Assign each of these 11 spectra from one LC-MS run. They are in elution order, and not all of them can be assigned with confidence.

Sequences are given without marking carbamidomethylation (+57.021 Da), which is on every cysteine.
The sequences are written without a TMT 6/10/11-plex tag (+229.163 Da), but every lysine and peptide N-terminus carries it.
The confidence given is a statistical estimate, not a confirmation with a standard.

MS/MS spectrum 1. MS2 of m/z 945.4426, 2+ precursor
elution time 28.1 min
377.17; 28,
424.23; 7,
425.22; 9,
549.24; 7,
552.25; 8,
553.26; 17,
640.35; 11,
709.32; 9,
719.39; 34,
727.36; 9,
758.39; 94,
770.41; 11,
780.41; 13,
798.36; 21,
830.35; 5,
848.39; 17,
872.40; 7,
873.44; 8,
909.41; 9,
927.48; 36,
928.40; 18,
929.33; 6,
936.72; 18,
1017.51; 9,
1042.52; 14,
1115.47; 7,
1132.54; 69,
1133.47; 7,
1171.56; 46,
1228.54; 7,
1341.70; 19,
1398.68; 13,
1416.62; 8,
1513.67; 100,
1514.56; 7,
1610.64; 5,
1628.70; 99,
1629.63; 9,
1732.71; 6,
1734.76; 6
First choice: GGGGGQDNGLEGLGN(+0.98)DSR
Estimated confidence: confident, 99%
Fragment assignments: y3 (377.17) | y5 (549.24) | y7 (719.39) | b7 (758.39) | y8-H2O (830.35) | y8 (848.39) | b8 (872.40) | parent-H2O^2 (936.72) | b10 (1042.52) | y11-NH3 (1115.47) | y11 (1132.54) | y11 M+1 (1133.47) | b11 (1171.56) | b12 (1228.54) | b13 (1341.70) | b14 (1398.68) | b15 (1513.67) | b15 M+1 (1514.56) | b16-H2O (1610.64) | b16 (1628.70) | b16 M+1 (1629.63)

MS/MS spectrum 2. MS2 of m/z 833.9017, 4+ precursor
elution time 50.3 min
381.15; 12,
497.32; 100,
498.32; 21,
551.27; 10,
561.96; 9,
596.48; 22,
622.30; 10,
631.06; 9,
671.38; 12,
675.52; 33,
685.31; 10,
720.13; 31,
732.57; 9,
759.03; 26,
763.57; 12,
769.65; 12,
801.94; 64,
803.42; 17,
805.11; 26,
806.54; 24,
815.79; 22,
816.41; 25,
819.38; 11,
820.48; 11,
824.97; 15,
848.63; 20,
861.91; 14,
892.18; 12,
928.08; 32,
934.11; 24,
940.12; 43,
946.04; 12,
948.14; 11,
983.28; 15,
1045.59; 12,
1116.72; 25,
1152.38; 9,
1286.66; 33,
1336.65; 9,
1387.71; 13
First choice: AGCSTITDSSSAASTSSSSSAVASASSTVPPGAR isolated at M+1
Estimated confidence: possible, 60%
Fragment assignments: y5 (497.32) | y5 M+1 (498.32) | b9^2 (561.96) | y6 (596.48) | b13^2 (720.13) | b14^2 (763.57) | b6 (819.38) | b17-H2O^2 (892.18) | y22^2 (983.28) | b22^2 (1116.72) | b23^2 (1152.38)

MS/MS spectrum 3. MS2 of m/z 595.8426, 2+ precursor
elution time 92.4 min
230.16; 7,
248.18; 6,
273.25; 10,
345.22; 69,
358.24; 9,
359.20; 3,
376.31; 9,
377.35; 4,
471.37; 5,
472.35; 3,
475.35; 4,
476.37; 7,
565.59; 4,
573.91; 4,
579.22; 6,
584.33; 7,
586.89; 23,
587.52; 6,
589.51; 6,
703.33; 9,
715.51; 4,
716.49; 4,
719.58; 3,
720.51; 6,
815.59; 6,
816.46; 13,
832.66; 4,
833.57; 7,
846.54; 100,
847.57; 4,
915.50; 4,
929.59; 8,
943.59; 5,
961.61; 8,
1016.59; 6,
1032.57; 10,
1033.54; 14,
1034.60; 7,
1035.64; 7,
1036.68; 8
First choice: N(+0.98)MINIISR
Estimated confidence: confident, 99%
Fragment assignments: b1 (345.22) | y3-NH3 or y6^2 (358.24) | y4-NH3 (471.37) | b2 (476.37) | y5-H2O (584.33) | parent-H2O^2 (586.89) | b4 (703.33) | y6 (715.51) | b5 (816.46) | y7 (846.54) | y7 M+1 (847.57) | b6 (929.59) | b7 (1016.59)

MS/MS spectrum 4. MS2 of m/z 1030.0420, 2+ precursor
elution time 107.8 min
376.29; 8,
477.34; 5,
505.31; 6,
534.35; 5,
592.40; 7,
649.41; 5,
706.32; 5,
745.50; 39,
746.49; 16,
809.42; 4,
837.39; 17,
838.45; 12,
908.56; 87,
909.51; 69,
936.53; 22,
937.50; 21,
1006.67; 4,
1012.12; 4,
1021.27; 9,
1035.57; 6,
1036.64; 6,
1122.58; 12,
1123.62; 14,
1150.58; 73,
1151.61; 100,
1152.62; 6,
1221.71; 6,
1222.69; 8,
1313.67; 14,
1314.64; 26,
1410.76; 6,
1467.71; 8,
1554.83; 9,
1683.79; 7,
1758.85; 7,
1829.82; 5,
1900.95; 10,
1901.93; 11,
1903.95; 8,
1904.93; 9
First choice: AGFSGGMVVDYPNSAK isolated at M+1
Estimated confidence: possible, 55%
Could also be: AGFSGGMVVDYPN(+0.98)SAK (possible, 45%)
Fragment assignments for the first candidate: y1 (376.29) | a3 (477.34) | b3 (505.31) | y3 (534.35) | b4 (592.40) | b5 (649.41) | b6 (706.32) | y5 (745.50) | y5 M+1 (746.49) | a7 (809.42) | b7 (837.39) | b7 M+1 (838.45) | y6 (908.56) | b8 (936.53) | y7-NH3 (1006.67) | parent-NH3^2 (1021.27) | b9 (1035.57) | y8 (1122.58) | b10 (1150.58) | y9 (1221.71) | b11 (1313.67) | b12 (1410.76) | y14-NH3 (1683.79)

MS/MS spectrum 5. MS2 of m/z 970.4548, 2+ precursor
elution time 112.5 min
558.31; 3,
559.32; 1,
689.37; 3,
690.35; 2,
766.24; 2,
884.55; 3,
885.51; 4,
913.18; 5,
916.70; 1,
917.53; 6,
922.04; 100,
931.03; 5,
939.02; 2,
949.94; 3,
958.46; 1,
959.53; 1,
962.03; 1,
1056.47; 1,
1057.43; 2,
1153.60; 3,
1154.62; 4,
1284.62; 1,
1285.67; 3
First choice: CVS(+79.97)MPGDISGLQGGPR
Estimated confidence: probable, 90%
Fragment assignments: b3-H3PO4 (558.31) | b3-H3PO4 M+1 (559.32) | b4-H3PO4 (689.37) | y9 (884.55) | b7-H3PO4 (958.46) | y12 (1153.60) | a10 (1285.67)

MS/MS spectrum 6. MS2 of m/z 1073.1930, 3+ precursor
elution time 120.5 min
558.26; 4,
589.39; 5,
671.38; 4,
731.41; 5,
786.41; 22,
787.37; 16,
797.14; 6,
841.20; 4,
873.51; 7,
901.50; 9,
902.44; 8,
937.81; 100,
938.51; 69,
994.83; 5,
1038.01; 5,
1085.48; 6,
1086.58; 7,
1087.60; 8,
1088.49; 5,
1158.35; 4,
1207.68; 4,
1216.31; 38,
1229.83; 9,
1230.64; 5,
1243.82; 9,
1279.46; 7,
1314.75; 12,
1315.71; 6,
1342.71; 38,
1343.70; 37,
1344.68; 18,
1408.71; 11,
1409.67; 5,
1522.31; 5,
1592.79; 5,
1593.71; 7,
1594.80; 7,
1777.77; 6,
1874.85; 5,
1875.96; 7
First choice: GDGVLDSPDSGLPPSPSPSHWGLAAGGGGGER isolated at M+2
Estimated confidence: probable, 90%
Fragment assignments: b4 (558.26) | y7 (589.39) | b5 (671.38) | y9 (731.41) | b6 (786.41) | y17^2 (797.14) | b7 (873.51) | y11 (901.50) | y20^2 (937.81) | y30^3 (938.51) | b9 (1085.48) | y12 (1087.60) | y12 M+1 (1088.49) | b21^2 (1158.35) | y13-NH3 (1207.68) | b12 or b26^2 (1342.71) | y15 (1408.71) | y15 M+1 (1409.67) | y17 (1592.79)

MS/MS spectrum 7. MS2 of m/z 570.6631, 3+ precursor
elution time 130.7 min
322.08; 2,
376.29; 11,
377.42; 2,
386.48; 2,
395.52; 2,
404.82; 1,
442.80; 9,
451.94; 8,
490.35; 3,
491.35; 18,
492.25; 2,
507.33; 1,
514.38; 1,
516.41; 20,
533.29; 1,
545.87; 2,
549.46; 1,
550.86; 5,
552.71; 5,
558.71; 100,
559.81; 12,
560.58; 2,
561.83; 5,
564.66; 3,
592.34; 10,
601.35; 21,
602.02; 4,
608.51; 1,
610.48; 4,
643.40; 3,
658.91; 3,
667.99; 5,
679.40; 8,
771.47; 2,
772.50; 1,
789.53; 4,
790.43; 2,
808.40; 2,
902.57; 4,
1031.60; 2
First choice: FLPTTLESTDK
Estimated confidence: confident, 99%
Fragment assignments: y1 (376.29) | y1 M+1 (377.42) | b5-H2O^2 (386.48) | b6-H2O^2 (442.80) | b6^2 (451.94) | b2 (490.35) | y2 (491.35) | y2 M+1 (492.25) | b7^2 (516.41) | b8-H2O^2 (550.86) | parent-H2O^3 (564.66) | y3 (592.34) | b9-H2O^2 (601.35) | b9^2 (610.48) | y4 (679.40) | b5 (789.53) | y5 (808.40) | b6 (902.57) | b7 (1031.60)

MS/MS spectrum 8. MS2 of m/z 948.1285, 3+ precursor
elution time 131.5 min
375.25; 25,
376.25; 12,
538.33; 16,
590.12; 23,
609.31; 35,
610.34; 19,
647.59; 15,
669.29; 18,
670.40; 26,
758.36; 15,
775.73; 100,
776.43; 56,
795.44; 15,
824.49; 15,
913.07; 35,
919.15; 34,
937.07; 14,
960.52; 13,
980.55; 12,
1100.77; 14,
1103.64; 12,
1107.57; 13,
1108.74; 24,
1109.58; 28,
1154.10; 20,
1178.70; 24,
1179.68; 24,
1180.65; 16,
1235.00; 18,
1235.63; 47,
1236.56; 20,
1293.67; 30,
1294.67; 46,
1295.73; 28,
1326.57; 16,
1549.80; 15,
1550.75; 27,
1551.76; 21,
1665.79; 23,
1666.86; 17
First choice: N(+0.98)GNELSDFQTNVDPTGQSVAYSIR
Estimated confidence: likely, 80%
Could also be: NGN(+0.98)ELSDFQTNVDPTGQSVAYSIR (unlikely, 5%)
Fragment assignments for the first candidate: y3 (375.25) | y4 (538.33) | y11^2 (590.12) | y5 (609.31) | y5 M+1 (610.34) | y12^2 (647.59) | b5 (758.36) | b12^2 (775.73) | y7 (795.44) | b7 or b16^2 (960.52) | y9 (980.55) | b8 (1107.57) | b19-H2O^2 (1108.74) | y11 (1178.70) | b21^2 (1235.00) | b9 (1235.63) | b9 M+1 (1236.56) | y12 (1293.67) | b12 (1549.80)

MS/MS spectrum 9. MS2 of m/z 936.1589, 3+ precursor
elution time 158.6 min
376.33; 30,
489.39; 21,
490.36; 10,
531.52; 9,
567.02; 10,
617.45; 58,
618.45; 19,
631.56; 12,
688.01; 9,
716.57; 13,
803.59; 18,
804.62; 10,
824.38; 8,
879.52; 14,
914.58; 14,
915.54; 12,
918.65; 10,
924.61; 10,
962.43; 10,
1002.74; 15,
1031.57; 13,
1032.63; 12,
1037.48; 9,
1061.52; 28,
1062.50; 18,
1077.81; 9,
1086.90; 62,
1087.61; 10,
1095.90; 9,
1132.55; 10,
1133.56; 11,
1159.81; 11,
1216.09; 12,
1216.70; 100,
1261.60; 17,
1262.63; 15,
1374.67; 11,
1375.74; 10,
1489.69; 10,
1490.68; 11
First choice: MESADQAVAELN(+0.98)GTQVESVQLK
Estimated confidence: probable, 95%
Fragment assignments: y1 (376.33) | y2 (489.39) | b8^2 (531.52) | b9^2 (567.02) | y3 (617.45) | y3 M+1 (618.45) | b11^2 (688.01) | y4 (716.57) | y5 (803.59) | y5 M+1 (804.62) | b14^2 (824.38) | b15-H2O^2 (879.52) | b7 (962.43) | b17^2 (1002.74) | y7 (1031.57) | b8 (1061.52) | b8 M+1 (1062.50) | b19-H2O^2 (1086.90) | b19^2 (1095.90) | b9 (1132.55) | y8 or b20^2 (1159.81) | b21^2 (1216.09) | b10 (1261.60) | b10 M+1 (1262.63) | b11 (1374.67) | b11 M+1 (1375.74) | b12 (1489.69) | b12 M+1 (1490.68)

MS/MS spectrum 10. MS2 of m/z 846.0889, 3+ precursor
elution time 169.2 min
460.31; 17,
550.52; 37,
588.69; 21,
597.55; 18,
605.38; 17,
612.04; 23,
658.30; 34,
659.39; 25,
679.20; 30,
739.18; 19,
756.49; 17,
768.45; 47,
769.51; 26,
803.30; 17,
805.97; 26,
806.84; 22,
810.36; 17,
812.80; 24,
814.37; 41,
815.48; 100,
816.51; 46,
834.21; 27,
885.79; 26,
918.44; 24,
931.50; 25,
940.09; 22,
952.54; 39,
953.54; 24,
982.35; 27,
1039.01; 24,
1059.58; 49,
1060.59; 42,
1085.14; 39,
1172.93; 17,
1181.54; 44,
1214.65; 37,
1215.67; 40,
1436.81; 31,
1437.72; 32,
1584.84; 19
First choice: FVEYYQ(+0.98)YVDFHNQLGLDR
Estimated confidence: possible, 60%
Could also be: FVEYYQYVDFHN(+0.98)QLGLDR (unlikely, 20%); FVEYYQYVDFHNQLGLDR isolated at M+1 (unlikely, 5%)
Fragment assignments for the first candidate: y4 (460.31) | y9^2 (550.52) | b3 (605.38) | y12^2 (739.18) | b4 (768.45) | b4 M+1 (769.51) | y13^2 (803.30) | y7 (815.48) | y7 M+1 (816.51) | b12^2 (918.44) | b5 (931.50) | y8 (952.54) | y8 M+1 (953.54) | b13^2 (982.35) | b14^2 (1039.01) | b17^2 (1181.54) | y10 (1214.65) | b9 (1437.72) | b10 (1584.84)

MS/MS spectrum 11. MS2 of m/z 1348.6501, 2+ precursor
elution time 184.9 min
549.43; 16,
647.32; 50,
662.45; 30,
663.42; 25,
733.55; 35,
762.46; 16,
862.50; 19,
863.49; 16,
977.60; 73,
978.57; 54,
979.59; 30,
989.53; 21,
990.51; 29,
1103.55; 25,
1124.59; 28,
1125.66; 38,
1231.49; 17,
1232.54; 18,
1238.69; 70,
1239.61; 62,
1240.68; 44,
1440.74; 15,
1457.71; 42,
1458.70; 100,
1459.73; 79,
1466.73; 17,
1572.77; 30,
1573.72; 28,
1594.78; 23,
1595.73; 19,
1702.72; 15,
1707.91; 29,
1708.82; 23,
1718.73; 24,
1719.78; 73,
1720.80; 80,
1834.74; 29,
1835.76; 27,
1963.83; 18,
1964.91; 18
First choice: TAFLAEDFN(+0.98)PEEINLDCTNPR
Estimated confidence: probable, 85%
Fragment assignments: b3 (549.43) | y5 (647.32) | b4 (662.45) | b5 (733.55) | y6 (762.46) | b6 (862.50) | b7 (977.60) | b7 M+1 (978.57) | y8 (989.53) | b8 (1124.59) | y10 (1231.49) | y12-NH3 (1440.74) | y12 (1457.71) | y13 (1572.77) | y13 M+1 (1573.72) | b12 (1594.78) | b12 M+1 (1595.73) | y14-NH3 (1702.72) | b13 (1707.91) | b13 M+1 (1708.82) | y14 (1719.78) | y14 M+1 (1720.80) | y15 (1834.74) | y15 M+1 (1835.76) | y16 (1963.83) | y16 M+1 (1964.91)

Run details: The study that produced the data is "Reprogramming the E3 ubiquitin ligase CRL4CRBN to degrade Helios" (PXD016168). Material from Homo sapiens was analysed. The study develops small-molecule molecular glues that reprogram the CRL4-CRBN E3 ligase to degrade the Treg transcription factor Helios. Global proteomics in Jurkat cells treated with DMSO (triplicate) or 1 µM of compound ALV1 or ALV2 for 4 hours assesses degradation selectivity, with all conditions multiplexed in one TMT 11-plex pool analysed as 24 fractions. Experimental condition: run type: fraction series; strain: Jurkat; material: cells; health: T-cell acute lymphoblastic leukemia cell line; time: 4 hours; tmt channels: vehicle (DMSO) x3, ALV1 1 µM, ALV2 1 µM; fraction: 9. Enzyme used for proteolysis: trypsin. Instrument: Orbitrap Fusion Lumos, CID. Fragment tolerance: 0.5 m/z.